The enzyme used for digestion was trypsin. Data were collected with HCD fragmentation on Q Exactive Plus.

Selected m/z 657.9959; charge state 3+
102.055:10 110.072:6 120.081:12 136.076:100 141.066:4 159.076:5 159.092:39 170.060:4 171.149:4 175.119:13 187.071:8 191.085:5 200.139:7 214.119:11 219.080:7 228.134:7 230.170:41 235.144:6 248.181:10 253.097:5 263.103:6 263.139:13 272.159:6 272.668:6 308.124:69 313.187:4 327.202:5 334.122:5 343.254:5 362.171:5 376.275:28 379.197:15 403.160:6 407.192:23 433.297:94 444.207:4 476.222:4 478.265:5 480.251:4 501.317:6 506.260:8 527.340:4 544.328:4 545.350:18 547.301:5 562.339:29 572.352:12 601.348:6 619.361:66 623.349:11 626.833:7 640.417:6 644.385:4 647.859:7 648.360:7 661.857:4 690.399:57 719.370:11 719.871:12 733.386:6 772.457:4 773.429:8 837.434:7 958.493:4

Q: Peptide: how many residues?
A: A total of 16 residues.

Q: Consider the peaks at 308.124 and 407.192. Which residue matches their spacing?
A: The spacing of 99.068 matches valine (V), whose residue mass is 99.068.

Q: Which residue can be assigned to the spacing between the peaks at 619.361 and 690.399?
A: The separation is 71.038, consistent with alanine (A) at residue mass 71.037.

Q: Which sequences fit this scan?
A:
1. SGYVVNLTDWM(ox)AGEGK(tmt)	fairly high, 95%

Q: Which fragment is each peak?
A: imm(E) = 102.055; imm(Y) = 136.076; internal GE-CO = 159.076; imm(W) = 159.092; internal GE = 187.071; internal M(ox)A-CO = 191.085; internal NL-CO = 200.139; internal VN = 214.119; internal M(ox)A = 219.080; internal NL = 228.134; intact tag = 230.170; internal YV-CO = 235.144; internal YV = 263.139; y3-H2O++ = 272.668; b3 = 308.124; internal VVN = 313.187; internal VNL = 327.202; internal WM(ox) = 334.122; y1 = 376.275; a4 = 379.197; internal TDW = 403.160; b4 = 407.192; y2 = 433.297; internal NLTD = 444.207; a5 = 478.265; b5 = 506.260; y3-H2O = 544.328; y3 = 562.339; y4-H2O = 601.348; y4 = 619.361; y5 = 690.399; b7 = 733.386; y6 = 837.434